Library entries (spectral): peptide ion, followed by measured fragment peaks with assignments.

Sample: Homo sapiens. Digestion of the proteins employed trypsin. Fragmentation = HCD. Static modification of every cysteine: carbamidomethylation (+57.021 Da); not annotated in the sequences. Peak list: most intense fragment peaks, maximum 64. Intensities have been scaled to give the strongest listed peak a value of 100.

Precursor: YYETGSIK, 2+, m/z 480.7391
[
102.056: I = 4 imm E
104.053: I = 1
110.072: I = 12
119.050: I = 3
120.081: I = 10
129.066: I = 2
129.103: I = 21 y1-H2O
130.065: I = 3
130.086: I = 11 y1-NH3
136.076: I = 100 imm Y
137.104: I = 4
137.117: I = 14
143.118: I = 3
147.113: I = 17 y1
155.082: I = 2
155.128: I = 5
156.077: I = 3
157.098: I = 3
157.134: I = 4
159.076: I = 4 TG internal
159.092: I = 3
159.113: I = 4
169.134: I = 5
170.060: I = 3
175.119: I = 5
180.102: I = 3
185.093: I = 1
185.128: I = 6
185.165: I = 2
195.076: I = 1
199.181: I = 3
201.123: I = 5 SI internal
203.103: I = 3
205.100: I = 1
212.149: I = 1
215.139: I = 4
217.138: I = 4
234.128: I = 1
235.108: I = 1
243.134: I = 1
249.160: I = 1
258.144: I = 1 GSI internal
260.197: I = 4 y2
265.119: I = 4 YE-CO internal
289.133: I = 4
293.114: I = 1 YE internal
294.182: I = 9
297.108: I = 9
299.140: I = 29 a2
299.173: I = 1
306.160: I = 11
327.135: I = 3 b2
334.156: I = 3
339.132: I = 1
357.140: I = 3
404.251: I = 2 y4
435.238: I = 1
463.233: I = 1
505.300: I = 9 y5
538.288: I = 3
616.335: I = 6 y6-H2O
634.341: I = 20 y6
709.410: I = 1
797.408: I = 11 y7
]
Confidence: 99%

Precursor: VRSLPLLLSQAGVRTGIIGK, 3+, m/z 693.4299
[
101.071: I = 10 imm Q
120.081: I = 12 b2-NH3(2+)
129.102: I = 20 y1-H2O
130.086: I = 10 y1-NH3
147.113: I = 47 y1
186.125: I = 12 y2-H2O
201.124: I = 10 SL internal
204.134: I = 100 y2
244.166: I = 65 y5(2+)
277.178: I = 16 b5(2+)
317.218: I = 33 y3
390.264: I = 20 b7(2+)
446.806: I = 16 b8(2+)
456.300: I = 16 b4
485.698: I = 6
490.328: I = 13 b9(2+)
593.858: I = 13 y12(2+)
594.359: I = 16 y12(2+)+i
650.402: I = 13 y13(2+)
666.432: I = 48 b6
667.450: I = 17
679.423: I = 6
687.440: I = 11 precursor-H2O(3+)
687.760: I = 34 precursor-NH3(3+)
730.705: I = 7
779.514: I = 75 b7
796.981: I = 7
812.013: I = 10 y16(2+)
812.528: I = 12
825.020: I = 17
825.499: I = 22
864.625: I = 7
867.571: I = 13
868.047: I = 26
881.536: I = 63 b17(2+)
882.569: I = 19 y9-H2O
892.602: I = 22 b8
894.609: I = 9
900.566: I = 32 y9
901.587: I = 16
902.960: I = 6
914.052: I = 6
924.089: I = 25
924.593: I = 45
925.120: I = 16
928.549: I = 7
938.082: I = 69 b18(2+)
961.649: I = 7
966.595: I = 46 b19(2+)
967.625: I = 22
971.597: I = 33 y10
972.628: I = 12
975.635: I = 17
979.671: I = 12
1099.696: I = 20
1142.611: I = 58
1143.653: I = 21
1186.691: I = 37 y12
1187.746: I = 21
1217.766: I = 6
1299.819: I = 11
1385.434: I = 6
1549.653: I = 7
1836.967: I = 7
]
Confidence: 99%